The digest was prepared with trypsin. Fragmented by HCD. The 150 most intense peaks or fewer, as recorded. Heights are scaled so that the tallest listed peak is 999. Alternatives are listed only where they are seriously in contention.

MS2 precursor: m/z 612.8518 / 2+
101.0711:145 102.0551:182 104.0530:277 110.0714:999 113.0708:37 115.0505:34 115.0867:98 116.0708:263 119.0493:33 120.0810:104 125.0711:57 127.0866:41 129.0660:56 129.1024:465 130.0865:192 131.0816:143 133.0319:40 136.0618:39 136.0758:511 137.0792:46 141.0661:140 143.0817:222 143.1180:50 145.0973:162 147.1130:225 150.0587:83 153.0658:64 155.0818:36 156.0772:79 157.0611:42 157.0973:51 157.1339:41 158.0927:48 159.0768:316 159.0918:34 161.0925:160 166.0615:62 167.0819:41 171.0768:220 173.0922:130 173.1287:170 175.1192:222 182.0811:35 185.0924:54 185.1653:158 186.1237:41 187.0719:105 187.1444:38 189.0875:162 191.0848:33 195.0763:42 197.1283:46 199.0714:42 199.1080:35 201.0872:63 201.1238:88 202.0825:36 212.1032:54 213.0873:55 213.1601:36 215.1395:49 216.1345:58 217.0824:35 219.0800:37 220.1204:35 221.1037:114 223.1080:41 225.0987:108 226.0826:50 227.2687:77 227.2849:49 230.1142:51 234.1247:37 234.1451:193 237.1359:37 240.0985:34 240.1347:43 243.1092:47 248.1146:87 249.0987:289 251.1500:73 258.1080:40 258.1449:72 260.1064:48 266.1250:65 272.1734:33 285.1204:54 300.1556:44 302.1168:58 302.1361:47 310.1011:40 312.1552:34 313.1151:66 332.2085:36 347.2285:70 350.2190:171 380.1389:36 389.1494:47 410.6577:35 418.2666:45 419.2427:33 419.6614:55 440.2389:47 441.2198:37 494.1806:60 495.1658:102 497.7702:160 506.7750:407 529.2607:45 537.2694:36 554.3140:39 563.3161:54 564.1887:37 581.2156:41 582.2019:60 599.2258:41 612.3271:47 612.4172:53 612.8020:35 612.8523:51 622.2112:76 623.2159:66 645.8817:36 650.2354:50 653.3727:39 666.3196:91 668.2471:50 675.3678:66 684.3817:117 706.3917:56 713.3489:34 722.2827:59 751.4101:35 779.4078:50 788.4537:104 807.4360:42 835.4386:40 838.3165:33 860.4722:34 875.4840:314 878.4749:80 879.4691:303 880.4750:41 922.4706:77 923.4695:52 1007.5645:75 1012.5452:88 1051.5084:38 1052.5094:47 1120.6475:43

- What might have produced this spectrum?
  VLHSLEQALSK 99%

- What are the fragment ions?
  147.1130 (y1) | 234.1451 (y2) | 347.2285 (y3) | 418.2666 (y4) | 675.3678 (y6) | 788.4537 (y7) | 875.4840 (y8) | 1012.5452 (y9) | 506.7750 (y9++) | 563.3161 (y10++) | 213.1601 (b2) | 350.2190 (b3) | 807.4360 (b7) | 878.4749 (b8) | 129.1024 (y1-H2O) | 130.0865 (y1-NH3) | 216.1345 (y2-H2O) | 497.7702 (y9-H2O++) | 554.3140 (y10-H2O++) | 332.2085 (b3-H2O) | 419.2427 (b4-H2O) | 185.1653 (a2) | 612.8523 (prec++) | 101.0711 (Q immonium) | 102.0551 (E immonium) | 110.0714 (H immonium)
Probably mixed in: GEETEAVLKPELVHER (3+), giving 175.1192 (y1) | 187.0719 (b2) | 441.2198 (y3) | 653.3727 (y5) | 879.4691 (y7) | 1007.5645 (y8) | 1120.6475 (y9)